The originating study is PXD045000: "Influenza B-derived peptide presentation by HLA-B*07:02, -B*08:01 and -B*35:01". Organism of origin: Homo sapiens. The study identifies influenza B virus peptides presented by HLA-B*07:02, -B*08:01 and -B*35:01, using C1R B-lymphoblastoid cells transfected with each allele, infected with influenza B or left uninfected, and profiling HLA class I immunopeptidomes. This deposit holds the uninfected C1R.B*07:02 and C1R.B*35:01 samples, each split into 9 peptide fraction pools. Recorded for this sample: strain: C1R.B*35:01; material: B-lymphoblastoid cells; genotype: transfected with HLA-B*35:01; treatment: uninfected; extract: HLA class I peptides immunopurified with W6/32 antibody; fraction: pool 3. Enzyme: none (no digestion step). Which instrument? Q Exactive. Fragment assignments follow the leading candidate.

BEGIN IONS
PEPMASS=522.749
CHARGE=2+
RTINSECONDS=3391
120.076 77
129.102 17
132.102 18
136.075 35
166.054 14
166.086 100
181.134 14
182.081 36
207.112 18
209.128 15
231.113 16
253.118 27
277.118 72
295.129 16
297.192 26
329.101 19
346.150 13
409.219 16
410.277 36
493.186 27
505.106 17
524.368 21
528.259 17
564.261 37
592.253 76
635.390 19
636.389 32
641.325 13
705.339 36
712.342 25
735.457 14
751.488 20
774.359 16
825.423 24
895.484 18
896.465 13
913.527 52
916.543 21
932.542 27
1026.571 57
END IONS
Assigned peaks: y1 at 166.086; y2 at 253.118; b3 at 346.150; b4 at 493.186; b5-CH4SO at 528.259; a5 at 564.261; b5 at 592.253; b6 at 705.339; b7-H2O at 774.359
Best hit: [-17.0265]-QPHM[+15.9949]VLSSF - 0.99
PTMs: cyclisation to pyroglutamate on the N-terminus and oxidation on M4 | Explained intensity: 30% | Bonds covered: 6 of 8 | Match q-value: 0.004 | Protein match: Fatty acid synthase (FASN, P49327) | Position in protein: 2101-2109 | Organism: Homo sapiens | Precursor neutral mass: 1043.483 Da | Residues the ladder does not order: Q1-H3